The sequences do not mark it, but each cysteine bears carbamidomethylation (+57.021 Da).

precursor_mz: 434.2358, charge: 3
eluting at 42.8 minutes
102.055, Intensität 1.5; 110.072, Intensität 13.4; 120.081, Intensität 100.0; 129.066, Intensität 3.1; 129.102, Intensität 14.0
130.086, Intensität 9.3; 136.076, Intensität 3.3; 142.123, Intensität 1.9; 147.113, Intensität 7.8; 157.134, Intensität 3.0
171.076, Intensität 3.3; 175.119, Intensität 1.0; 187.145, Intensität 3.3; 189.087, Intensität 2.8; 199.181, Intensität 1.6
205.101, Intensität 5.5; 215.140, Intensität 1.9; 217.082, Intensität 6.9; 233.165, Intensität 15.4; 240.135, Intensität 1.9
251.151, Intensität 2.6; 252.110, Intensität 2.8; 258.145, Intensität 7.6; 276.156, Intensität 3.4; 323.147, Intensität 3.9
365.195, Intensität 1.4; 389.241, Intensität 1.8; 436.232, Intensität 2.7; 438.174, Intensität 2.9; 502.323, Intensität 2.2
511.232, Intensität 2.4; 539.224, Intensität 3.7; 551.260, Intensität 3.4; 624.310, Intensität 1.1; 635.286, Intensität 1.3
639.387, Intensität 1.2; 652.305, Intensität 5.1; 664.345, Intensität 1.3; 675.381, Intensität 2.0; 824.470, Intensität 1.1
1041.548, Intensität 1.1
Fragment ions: 147.11 y(1)+, 276.16 y(2)+, 389.24 y(3)+, 502.32 y(4)+, 639.39 y(5)+, 824.47 y(7)+, 129.10 y(1)-H2O+, 130.09 y(1)-NH3+, 258.15 y(2)-H2O+, 233.17 a(2)+, 187.15 int. LT-CO, 189.09 int. TD-CO, 215.14 int. LT, 217.08 int. TD, 251.15 int. HL, 252.11 int. NH, 323.15 int. ANH, 365.20 int. NHL, 436.23 int. ANHL, 438.17 int. DANH, 102.06 imm(E), 110.07 imm(H), 120.08 imm(F)
First choice: FLTDANHLIEK [very strong]
PTMs: none
Calculated monoisotopic mass: 1299.6823 Da
Explained intensity: 82%
Backbone bonds with an ion: 6 of 10
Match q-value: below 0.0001
Precursor neutral mass: 1299.686 Da

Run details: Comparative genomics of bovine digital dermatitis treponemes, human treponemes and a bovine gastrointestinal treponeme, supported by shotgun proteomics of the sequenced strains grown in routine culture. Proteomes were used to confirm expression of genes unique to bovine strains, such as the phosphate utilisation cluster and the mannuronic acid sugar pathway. Proteolytic enzyme: trypsin. MS/MS acquired on Q Exactive.